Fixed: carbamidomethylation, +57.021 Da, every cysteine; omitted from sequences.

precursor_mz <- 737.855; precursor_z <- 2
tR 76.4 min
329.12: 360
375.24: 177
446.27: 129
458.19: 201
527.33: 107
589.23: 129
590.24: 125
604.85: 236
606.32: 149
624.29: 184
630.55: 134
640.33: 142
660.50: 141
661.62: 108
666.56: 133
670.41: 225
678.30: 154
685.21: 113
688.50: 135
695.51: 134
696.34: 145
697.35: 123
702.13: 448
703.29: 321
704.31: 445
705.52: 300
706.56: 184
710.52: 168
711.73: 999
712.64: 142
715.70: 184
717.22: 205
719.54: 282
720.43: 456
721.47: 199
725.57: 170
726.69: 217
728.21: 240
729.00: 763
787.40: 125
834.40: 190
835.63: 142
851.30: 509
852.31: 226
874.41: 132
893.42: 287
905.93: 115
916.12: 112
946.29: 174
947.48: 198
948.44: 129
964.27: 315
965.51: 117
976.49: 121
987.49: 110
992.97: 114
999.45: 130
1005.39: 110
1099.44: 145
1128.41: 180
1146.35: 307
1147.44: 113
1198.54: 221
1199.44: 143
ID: LYSFIFDMEPGR (prob. 0.99)
Monoisotopic mass: 1473.6962 Da; Matched intensity: 32%; Cleavages seen: 7 of 11; Neutral mass: 1473.695 Da; Order not fixed by the main ion series: L1-Y2, S3-F4, P10-R12
Ions assigned:
- 729.00: p-H2O++
- 851.30: y7
- 704.31: y6
- 329.12: y3
- 964.27: y8
- 1146.35: b9
- 852.31: y7 iso1
- 1198.54: y10
- 458.19: y4
- 624.29: b5
- 1128.41: b9-H2O
- 606.32: b5-H2O
- 1199.44: y10 iso1
- 999.45: b8-H2O
- 589.23: y5
- 1147.44: b9 iso1

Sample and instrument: Cleavage enzyme: trypsin. The spectra were recorded with CID fragmentation. Fragment m/z values are accurate only to about 0.5.